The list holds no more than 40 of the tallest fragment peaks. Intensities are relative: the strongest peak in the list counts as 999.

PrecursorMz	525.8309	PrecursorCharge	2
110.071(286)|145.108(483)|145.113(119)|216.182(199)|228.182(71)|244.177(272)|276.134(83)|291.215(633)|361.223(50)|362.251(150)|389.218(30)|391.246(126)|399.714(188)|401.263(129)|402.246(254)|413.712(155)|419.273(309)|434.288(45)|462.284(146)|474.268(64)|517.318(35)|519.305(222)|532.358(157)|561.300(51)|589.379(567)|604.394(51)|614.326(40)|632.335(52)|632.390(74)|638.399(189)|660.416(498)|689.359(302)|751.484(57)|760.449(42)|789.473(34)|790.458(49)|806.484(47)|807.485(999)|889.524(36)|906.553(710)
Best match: [iTRAQ4plex]-VFAGLQK[iTRAQ4plex] (confidence 99%)
PTMs: an iTRAQ 4-plex tag on the N-terminus and an iTRAQ 4-plex tag on K7; Monoisotopic mass: 1049.6477 Da; Error: -0.4 ppm; Bond coverage: 6 of 6; Protein's organism: Mus musculus; Precursor neutral mass: 1049.647 Da; Order taken from the database: none
Peak annotations: 145.108 is intact tag, 216.182 is a1, 244.177 is b1, 276.134 is internal-FAG, 291.215 is y1, 389.218 is internal-FAGL, 391.246 is b2, 401.263 is y2-H2O, 402.246 is y2-NH3, 419.273 is y2, 434.288 is a3, 462.284 is b3, 517.318 is p-NH3^2, 519.305 is b4, 532.358 is y3, 589.379 is y4, 604.394 is a5, 632.390 is b5, 660.416 is y5, 760.449 is b6, 790.458 is y6-NH3, 807.485 is y6

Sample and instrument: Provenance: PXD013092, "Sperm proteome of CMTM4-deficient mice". The sample derives from Mus musculus. Proteins were subjected to digestion with trypsin. Source instrument: Q Exactive.